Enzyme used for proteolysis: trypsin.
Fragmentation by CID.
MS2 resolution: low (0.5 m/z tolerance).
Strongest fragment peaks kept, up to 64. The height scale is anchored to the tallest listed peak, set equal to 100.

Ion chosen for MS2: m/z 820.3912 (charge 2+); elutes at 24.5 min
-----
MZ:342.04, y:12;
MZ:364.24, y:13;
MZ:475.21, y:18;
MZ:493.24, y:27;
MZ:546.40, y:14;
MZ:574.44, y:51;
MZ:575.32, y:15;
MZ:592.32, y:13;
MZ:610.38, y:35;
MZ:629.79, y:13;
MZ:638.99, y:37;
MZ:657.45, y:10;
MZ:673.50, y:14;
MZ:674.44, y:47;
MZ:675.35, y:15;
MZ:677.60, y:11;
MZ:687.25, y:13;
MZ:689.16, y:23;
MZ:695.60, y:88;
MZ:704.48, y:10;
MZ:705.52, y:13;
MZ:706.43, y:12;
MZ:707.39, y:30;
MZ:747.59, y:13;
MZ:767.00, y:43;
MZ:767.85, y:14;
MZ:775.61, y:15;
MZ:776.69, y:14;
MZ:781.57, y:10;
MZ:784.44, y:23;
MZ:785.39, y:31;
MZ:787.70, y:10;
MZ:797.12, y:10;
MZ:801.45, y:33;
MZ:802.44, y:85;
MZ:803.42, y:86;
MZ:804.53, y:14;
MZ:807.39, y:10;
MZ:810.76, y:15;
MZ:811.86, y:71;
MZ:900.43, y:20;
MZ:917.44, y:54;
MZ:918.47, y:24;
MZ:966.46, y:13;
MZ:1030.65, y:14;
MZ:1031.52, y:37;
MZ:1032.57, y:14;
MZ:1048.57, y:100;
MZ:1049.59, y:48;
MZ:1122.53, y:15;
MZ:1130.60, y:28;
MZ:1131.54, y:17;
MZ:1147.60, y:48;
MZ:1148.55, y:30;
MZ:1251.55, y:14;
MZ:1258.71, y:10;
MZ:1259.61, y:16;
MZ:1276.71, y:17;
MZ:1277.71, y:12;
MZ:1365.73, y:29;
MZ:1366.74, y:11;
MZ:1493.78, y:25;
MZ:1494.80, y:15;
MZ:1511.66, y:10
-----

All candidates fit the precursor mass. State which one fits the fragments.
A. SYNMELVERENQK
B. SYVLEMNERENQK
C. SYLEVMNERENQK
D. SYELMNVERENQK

It is C, SYLEVMNERENQK. b and y ions matched in the spectrum: 10 for A, 13 for B, 19 for C and 13 for D.

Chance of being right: 0.99
Annotated peaks: 364.24 -> b3 | 475.21 -> b4-H2O | 493.24 -> b4 | 574.44 -> y9++ or b5-H2O | 592.32 -> b5 | 638.99 -> y10++ | 657.45 -> y5-NH3 | 674.44 -> y5 | 675.35 -> y5 isotope | 695.60 -> y11++ | 747.59 -> b12++ | 803.42 -> y6 | 804.53 -> y6 isotope | 811.86 -> precursor-H2O++ | 900.43 -> y7-NH3 | 917.44 -> y7 | 918.47 -> y7 isotope | 966.46 -> b8 | 1031.52 -> y8-NH3 | 1032.57 -> y8-NH3 isotope | 1048.57 -> y8 | 1049.59 -> y8 isotope | 1122.53 -> b9 | 1130.60 -> y9-NH3 | 1131.54 -> y9-NH3 isotope | 1147.60 -> y9 | 1148.55 -> y9 isotope | 1251.55 -> b10 | 1259.61 -> y10-NH3 | 1276.71 -> y10 | 1277.71 -> y10 isotope | 1365.73 -> b11 | 1366.74 -> b11 isotope | 1493.78 -> b12 | 1494.80 -> b12 isotope